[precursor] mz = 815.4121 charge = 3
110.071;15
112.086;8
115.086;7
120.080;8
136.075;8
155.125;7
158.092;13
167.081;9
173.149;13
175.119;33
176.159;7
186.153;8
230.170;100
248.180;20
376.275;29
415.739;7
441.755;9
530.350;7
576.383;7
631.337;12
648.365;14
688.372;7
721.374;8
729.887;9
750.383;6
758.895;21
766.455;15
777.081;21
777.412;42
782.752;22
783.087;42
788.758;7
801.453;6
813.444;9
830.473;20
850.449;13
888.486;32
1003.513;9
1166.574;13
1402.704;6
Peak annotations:
- intact tag, 230.170
- precursor-H3PO4+++ isotope, 783.087
- y(1)+, 175.119
- y(8)+, 888.486
- precursor-H3PO4+++, 782.752
- y(13)++, 758.895
- b(5)-H3PO4+, 830.473
- b(3)+, 648.365
- y(1)-NH3+, 158.092
- y(10)+, 1166.574
- b(3)-NH3+, 631.337
- y(9)+, 1003.513
- b(10)-H3PO4++, 729.887
- immonium R-NH3, 112.086
- immonium Y, 136.075
- immonium F, 120.080
- y(6)+, 688.372
- b(5)-H3PO4++, 415.739
- y(12)-NH3+, 1402.704
- y(13)-NH3++, 750.383
- y(7)+, 801.453
Peptide: [+229.1629]-FRDLS[+79.9663]PPRYDSLVQSQAR
Estimated probability: 90%
Elemental formula: C101[13C]4H168N30[15N]O34P
Calculated mass: 2443.2212 Da
From protein: CDK5 regulatory subunit-associated protein 2 (CDK5RAP2, Q96SN8)
Protein positions: 1234-1251
Protein's organism: Homo sapiens

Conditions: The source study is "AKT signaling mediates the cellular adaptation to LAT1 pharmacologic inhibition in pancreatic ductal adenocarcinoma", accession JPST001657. Species of origin: Homo sapiens. Digestion: trypsin. What were the spectra measured on? Q Exactive.